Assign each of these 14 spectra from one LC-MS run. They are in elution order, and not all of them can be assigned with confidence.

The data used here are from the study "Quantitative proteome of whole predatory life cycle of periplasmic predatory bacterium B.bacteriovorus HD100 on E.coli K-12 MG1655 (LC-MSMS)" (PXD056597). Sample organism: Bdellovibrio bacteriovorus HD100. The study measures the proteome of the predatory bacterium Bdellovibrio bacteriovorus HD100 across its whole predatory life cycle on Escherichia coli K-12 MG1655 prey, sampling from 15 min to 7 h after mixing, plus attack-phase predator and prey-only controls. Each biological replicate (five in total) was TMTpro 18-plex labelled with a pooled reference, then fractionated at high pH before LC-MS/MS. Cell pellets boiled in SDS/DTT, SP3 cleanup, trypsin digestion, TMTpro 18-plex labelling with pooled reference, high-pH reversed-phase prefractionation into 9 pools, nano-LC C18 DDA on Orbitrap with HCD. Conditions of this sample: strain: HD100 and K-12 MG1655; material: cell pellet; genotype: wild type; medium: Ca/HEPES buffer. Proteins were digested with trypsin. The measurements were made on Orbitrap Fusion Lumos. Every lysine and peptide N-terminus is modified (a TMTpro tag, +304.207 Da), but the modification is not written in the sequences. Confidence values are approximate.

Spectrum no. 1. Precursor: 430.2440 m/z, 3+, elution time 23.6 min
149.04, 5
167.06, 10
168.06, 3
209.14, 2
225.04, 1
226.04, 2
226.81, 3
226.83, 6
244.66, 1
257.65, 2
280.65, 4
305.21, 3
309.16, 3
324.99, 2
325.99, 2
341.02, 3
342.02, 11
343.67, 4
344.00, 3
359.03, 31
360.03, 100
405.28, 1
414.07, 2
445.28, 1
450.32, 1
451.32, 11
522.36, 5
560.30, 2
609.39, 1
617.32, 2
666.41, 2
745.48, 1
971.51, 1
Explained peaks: whole tag (305.21) | b2-64 (445.28) | y1 (451.32) | y2 (522.36) | y3 (609.39) | y4 (666.41)
Top candidate: M[Oxidation]GNGSAK (fairly high)
Modifications: oxidation on M1
Observed mass: 1287.710 Da
Stretches of unproven order: M1-N3

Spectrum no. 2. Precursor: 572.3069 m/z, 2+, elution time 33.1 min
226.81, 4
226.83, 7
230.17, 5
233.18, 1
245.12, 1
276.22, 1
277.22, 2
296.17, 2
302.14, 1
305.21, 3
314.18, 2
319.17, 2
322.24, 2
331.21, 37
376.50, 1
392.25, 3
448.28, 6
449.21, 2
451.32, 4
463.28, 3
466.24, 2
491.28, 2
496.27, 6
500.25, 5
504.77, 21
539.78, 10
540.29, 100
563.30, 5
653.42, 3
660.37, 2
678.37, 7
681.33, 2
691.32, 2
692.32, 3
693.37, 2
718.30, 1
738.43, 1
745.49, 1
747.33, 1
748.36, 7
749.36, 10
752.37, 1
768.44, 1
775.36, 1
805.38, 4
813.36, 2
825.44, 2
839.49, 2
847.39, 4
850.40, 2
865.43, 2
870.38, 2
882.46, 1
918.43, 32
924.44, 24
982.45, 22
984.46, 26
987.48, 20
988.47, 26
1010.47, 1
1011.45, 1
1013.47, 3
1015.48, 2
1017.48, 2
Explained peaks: y2-17 (245.12) | y3-17 (302.14) | whole tag (305.21) | y3 (319.17) | b1 (392.25) | y4-17 (449.21) | b2 (463.28) | y4 (466.24) | p-18(2+) (563.30) | b4-18 (660.37) | b4 (678.37) | y6 (681.33) | y7 (752.37) | b5 (825.44) | b6-17 (865.43) | b6 (882.46)
Top candidate: SASQFGSR (fairly high)
Modifications: only the fixed ones
Observed mass: 1142.599 Da
Stretches of unproven order: S3-Q4, S7-R8

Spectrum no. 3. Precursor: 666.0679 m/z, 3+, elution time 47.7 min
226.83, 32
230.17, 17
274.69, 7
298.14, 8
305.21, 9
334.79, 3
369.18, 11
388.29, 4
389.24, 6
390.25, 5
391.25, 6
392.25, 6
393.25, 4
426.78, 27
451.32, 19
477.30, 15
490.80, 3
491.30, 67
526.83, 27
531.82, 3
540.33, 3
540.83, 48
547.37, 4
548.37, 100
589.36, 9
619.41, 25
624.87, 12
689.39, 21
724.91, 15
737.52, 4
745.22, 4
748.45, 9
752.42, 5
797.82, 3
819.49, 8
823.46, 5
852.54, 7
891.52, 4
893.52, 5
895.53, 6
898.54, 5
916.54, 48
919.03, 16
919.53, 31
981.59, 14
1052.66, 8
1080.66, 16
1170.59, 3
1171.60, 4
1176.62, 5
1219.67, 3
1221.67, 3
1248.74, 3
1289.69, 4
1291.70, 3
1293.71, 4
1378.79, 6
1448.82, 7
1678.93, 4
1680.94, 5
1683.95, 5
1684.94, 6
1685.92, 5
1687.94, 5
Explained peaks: y2(2+) (274.69) | internal PAE (298.14) | whole tag (305.21) | internal PAEA (369.18) | b2(2+) (426.78) | y1 (451.32) | b3(2+) (491.30) | b4-18(2+) (531.82) | b4(2+) (540.83) | y2 (548.37) | b5(2+) (589.36) | y3 (619.41) | b6(2+) (624.87) | b7(2+) (689.39) | b8(2+) (724.91) | b1 (737.52) | y4 (748.45) | y5 (819.49) | b2 (852.54) | y6-18 (898.54) | y6 (916.54) | b3 (981.59) | a4 (1052.66) | b4 (1080.66) | b6 (1248.74) | b8 (1448.82)
Top candidate: KDEVPAEAPK (high)
Modifications: only the fixed ones
Observed mass: 1995.182 Da
Stretches of unproven order: none

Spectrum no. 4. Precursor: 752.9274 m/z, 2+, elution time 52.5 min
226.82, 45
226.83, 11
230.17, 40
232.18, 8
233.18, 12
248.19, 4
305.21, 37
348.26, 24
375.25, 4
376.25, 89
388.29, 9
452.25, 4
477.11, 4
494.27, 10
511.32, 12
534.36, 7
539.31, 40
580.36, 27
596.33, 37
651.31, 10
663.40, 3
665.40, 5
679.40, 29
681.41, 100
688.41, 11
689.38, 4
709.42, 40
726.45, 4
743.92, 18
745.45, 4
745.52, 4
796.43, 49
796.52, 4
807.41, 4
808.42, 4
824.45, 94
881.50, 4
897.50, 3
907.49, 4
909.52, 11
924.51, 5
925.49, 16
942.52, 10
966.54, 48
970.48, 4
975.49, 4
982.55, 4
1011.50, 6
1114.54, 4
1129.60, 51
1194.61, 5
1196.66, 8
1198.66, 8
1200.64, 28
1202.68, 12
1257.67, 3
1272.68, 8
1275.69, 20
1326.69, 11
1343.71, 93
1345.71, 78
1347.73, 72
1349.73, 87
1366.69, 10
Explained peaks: whole tag (305.21) | a1 (348.26) | b1 (376.25) | a2 (511.32) | internal TK (534.36) | b2 (539.31) | y2 (580.36) | b3 (596.33) | y3-18 (663.40) | b7(2+) (679.40) | y3 (681.41) | b4 (709.42) | p-18(2+) (743.92) | y4 (796.43) | b5 (824.45) | a6 (897.50) | b6-18 (907.49) | y5 (909.52) | b6 (925.49) | y6 (966.54) | y7 (1129.60)
Top candidate: AYGIDTKE (high)
Modifications: only the fixed ones
Observed mass: 1503.840 Da
Stretches of unproven order: none

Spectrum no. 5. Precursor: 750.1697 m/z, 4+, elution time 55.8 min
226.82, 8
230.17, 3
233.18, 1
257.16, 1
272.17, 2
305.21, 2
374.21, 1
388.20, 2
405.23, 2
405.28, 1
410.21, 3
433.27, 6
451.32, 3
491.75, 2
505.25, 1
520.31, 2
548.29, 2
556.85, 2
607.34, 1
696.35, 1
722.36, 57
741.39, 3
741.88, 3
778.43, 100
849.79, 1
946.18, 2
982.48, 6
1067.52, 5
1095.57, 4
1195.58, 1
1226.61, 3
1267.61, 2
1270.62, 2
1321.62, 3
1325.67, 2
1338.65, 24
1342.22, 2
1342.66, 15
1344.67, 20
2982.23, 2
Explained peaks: whole tag (305.21) | y1 (451.32) | y4(2+) (556.85) | b3 (696.35) | b14(3+) (849.79)
Top candidate: EFDSNKDNVIDKNDK (low)
Observed mass: 2996.650 Da
Looks chimeric with: QSSDPYIMVR (2+, m/z 750.40): y3 (405.23) | b2 (520.31) | b3 (607.34) | b4 (722.36) | y6 (778.43) | b6 (982.48) | y9 (1067.52) | b7 (1095.57) | b8 (1226.61) | b9 (1325.67)

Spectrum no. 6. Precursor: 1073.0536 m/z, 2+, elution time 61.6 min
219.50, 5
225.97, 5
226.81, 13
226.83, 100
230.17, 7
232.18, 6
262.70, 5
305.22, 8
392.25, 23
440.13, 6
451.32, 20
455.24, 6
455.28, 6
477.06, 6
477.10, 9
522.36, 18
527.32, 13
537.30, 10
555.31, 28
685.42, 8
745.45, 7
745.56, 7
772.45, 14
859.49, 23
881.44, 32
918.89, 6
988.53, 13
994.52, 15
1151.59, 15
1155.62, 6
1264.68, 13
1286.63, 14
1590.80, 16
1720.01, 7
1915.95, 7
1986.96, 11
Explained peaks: whole tag (305.22) | b1 (392.25) | y1 (451.32) | y2 (522.36) | a2 (527.32) | b2-18 (537.30) | b2 (555.31) | y3 (685.42) | y4 (772.45) | y5 (859.49) | b5 (881.44) | y6 (988.53) | b6 (994.52) | y7 (1151.59) | y8 (1264.68) | b8 (1286.63) | y11 (1590.80)
Top candidate: SYPNDLYESSYAK (high)
Modifications: only the fixed ones
Observed mass: 2144.093 Da
Stretches of unproven order: P3-D5

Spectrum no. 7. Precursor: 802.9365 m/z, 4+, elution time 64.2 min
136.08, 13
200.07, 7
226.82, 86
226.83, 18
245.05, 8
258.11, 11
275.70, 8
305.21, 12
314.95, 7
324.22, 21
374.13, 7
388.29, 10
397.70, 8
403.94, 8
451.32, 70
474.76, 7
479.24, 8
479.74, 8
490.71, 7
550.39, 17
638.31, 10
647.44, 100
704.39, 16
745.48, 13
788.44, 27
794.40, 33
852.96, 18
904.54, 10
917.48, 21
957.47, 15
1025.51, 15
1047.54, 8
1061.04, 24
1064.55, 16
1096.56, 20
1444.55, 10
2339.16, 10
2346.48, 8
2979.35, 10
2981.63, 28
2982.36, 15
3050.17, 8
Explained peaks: immonium Y (136.08) | internal QE (258.11) | y2(2+) (275.70) | whole tag (305.21) | y3(2+) (324.22) | y1 (451.32) | y2 (550.39) | b3 (638.31) | y3 (647.44) | b9(2+) (788.44) | b5 (794.40) | b10(2+) (852.96) | y5 (904.54) | b11(2+) (917.48) | b6 (957.47) | b13(2+) (1025.51) | b14(2+) (1061.04) | b15(2+) (1096.56)
Top candidate: M[Oxidation]ADVGYVSKEESEAAIQEPVK (high)
Modifications: oxidation on M1
Observed mass: 3207.717 Da
Stretches of unproven order: M1-D3, V4-G5, V7-K9, S12-E13, Q17-E18

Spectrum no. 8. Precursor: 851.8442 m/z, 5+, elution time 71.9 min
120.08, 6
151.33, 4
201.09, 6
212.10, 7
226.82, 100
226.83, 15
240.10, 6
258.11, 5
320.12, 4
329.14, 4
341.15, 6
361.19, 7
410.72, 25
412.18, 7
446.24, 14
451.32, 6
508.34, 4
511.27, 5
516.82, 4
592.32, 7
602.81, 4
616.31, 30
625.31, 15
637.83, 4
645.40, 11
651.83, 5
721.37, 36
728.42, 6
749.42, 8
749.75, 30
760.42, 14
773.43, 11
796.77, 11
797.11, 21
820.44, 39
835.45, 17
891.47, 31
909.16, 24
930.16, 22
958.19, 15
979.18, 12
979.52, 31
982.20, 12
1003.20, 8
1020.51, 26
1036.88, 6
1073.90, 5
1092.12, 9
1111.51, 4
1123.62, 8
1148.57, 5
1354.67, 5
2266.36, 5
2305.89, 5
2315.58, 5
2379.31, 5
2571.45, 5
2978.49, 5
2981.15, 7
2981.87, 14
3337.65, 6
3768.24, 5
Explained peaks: immonium F (120.08) | internal DAA (258.11) | internal FGD (320.12) | internal AEQ (329.14) | y1 (451.32) | y2 (508.34) | b3 (592.32) | y3 (645.40) | b4 (721.37) | y18(3+) (749.42) | y4 (760.42) | y20(3+) (796.77) | y20(3+) isotope (797.11) | b5 (820.44) | b6 (891.47) | y24(3+) (930.16) | y25(3+) (979.18) | y25(3+) isotope (979.52) | b7 (1020.51) | y18(2+) (1123.62) | b8 (1148.57)
Top candidate: TADEVAEQTAFGDLDAAPVTRPPVVTVM[Oxidation]GHVDHGK (fairly high)
Modifications: oxidation on M28
Observed mass: 4254.185 Da
Stretches of unproven order: T1-D3, T9-A10, G12-D15, P18-V31

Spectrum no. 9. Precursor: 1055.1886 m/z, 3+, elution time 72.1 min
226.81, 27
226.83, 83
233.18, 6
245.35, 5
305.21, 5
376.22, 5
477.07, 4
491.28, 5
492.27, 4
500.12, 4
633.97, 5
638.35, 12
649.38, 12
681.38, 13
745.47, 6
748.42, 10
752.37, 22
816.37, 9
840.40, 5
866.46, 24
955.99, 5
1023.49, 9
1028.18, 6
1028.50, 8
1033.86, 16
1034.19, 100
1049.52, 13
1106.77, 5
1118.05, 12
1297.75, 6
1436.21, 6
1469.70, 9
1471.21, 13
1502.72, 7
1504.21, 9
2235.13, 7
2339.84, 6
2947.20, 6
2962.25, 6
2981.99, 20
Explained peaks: whole tag (305.21) | b2 (491.28) | b3 (638.35) | y8-64(2+) (649.38) | y8(2+) (681.38) | y6-64 (752.37) | y6 (816.37) | b5 (866.46) | y14(2+) (1028.50) | p-64(3+) (1033.86) | p-17(3+) (1049.52) | y8-64 (1297.75)
Top candidate: GEFIDGQGSEESFDIKPM[Oxidation]YYAR (fairly high)
Modifications: oxidation on M18
Observed mass: 3162.544 Da
Stretches of unproven order: G1-E2, I4-D5, G6-G8, S9-D14, I15-K16, P17-R22

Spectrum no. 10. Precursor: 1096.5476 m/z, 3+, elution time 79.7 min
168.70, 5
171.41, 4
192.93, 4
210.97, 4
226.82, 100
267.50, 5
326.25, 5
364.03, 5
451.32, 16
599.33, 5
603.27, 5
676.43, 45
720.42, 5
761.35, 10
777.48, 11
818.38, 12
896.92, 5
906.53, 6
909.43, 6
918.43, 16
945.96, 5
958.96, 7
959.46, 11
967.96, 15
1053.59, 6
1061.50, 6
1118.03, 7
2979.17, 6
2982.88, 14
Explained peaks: y1 (451.32) | y3 (676.43) | b10(2+) (761.35) | y4 (777.48) | b11(2+) (818.38) | y5 (906.53) | b13-18(2+) (909.43) | b13(2+) (918.43) | b14-18(2+) (958.96) | b14-18(2+) isotope (959.46) | b14(2+) (967.96) | y6 (1053.59) | b16(2+) (1118.03)
Top candidate: DQMPVRDMEDNVTVWNFETPQK (fairly high)
Modifications: only the fixed ones
Observed mass: 3286.621 Da
Stretches of unproven order: D1-D10, V12-T13, W15-N16, P20-Q21

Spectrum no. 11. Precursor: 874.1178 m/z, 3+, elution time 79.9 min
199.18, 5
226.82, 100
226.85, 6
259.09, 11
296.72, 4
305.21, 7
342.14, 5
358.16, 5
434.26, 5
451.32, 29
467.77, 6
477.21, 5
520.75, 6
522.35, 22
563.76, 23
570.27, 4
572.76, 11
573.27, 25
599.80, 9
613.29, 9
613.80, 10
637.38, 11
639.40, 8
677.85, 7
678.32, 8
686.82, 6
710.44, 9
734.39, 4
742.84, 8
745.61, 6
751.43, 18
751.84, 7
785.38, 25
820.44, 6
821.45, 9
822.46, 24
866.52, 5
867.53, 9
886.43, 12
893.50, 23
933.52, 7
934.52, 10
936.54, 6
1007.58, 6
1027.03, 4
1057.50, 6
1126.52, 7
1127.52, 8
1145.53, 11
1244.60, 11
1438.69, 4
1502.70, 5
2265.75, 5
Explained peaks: whole tag (305.21) | internal VEE (358.16) | b1 (434.26) | y1 (451.32) | y2 (522.35) | y3 (637.38) | y4-17 (734.39) | y4 (751.43) | b4 (785.38) | y5 (822.46) | b5 (886.43) | y6 (893.50) | b7 (1057.50)
Top candidate: EM[Oxidation]GFTGNSVEELIAANDAK (high)
Modifications: oxidation on M2
Observed mass: 2619.332 Da
Stretches of unproven order: M2-F4, G6-N7, S8-I13
Looks chimeric with: ESDLALMTNAGTEIGVASTK (3+, m/z 872.81): y3 (639.40) | y4 (710.44) | b5 (820.44) | y6 (866.52) | b6 (933.52)

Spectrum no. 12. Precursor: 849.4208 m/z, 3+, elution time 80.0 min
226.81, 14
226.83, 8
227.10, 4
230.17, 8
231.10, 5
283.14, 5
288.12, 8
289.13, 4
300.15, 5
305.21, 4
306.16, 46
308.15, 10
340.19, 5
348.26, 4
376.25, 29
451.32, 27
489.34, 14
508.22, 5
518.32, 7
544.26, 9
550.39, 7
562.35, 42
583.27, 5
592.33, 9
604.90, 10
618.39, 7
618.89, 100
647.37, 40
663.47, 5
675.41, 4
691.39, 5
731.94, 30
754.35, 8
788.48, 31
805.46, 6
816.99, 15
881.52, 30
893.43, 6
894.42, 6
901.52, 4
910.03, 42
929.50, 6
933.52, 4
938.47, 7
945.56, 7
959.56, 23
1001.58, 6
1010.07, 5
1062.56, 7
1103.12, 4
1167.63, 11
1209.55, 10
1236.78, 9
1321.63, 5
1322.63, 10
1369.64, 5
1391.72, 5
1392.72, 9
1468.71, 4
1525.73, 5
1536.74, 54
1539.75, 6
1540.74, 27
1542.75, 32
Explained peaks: whole tag (305.21) | y4 (508.22) | b2 (518.32) | b3 (647.37) | y6 (754.35) | b6 (929.50) | y8 (938.47) | y12 (1369.64) | b10 (1392.72)
Top candidate: NVEPGQTFTNTDAIFVMSDR (fairly high)
Modifications: only the fixed ones
Observed mass: 2545.241 Da
Stretches of unproven order: N1-V2, P4-Q6, T7-F8, T9-N10, T11-D12, A13-I14, F15-V16, M17-R20

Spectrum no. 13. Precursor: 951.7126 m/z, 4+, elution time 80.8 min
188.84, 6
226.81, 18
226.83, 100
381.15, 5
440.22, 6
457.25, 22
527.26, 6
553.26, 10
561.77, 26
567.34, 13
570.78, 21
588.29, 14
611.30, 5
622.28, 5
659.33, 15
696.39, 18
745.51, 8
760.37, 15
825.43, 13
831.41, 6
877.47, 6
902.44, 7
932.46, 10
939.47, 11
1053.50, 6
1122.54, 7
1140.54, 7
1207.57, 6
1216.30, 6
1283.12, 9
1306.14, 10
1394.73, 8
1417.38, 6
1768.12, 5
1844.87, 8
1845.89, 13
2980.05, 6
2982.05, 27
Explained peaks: y4-17 (440.22) | y4 (457.25) | b2 (567.34) | y5 (588.29) | y6 (659.33) | b3 (696.39) | y7 (760.37) | b4 (825.43) | y8 (831.41) | y9 (932.46) | b5 (939.47) | b6 (1053.50) | b7-18 (1122.54) | b7 (1140.54) | b19(2+) (1207.57) | y24(2+) (1283.12) | y17 (1844.87) | y17 isotope (1845.89)
Top candidate: YVEENNSVVGAPQMHPEDLPVFDTATAMPGQR (fairly high)
Modifications: only the fixed ones
Observed mass: 3802.821 Da
Stretches of unproven order: Y1-V2, V9-H15, P16-L19, P20-D23, P29-R32

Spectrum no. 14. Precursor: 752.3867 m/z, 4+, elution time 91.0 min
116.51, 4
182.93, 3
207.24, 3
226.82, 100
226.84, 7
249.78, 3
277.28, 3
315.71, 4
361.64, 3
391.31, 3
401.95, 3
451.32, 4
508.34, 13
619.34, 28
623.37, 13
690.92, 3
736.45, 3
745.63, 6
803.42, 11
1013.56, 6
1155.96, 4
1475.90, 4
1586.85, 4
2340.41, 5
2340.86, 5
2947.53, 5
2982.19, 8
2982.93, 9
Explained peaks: y1 (451.32) | y2 (508.34) | b4 (619.34) | y3 (623.37) | y4 (736.45) | b6 (803.42) | b8 (1013.56)
Top candidate: GEGAPSPIYEGEDSVIAYMLDGK (fairly high)
Modifications: only the fixed ones
Observed mass: 3005.518 Da
Stretches of unproven order: G1-A4, P5-S6, P7-I8, Y9-M19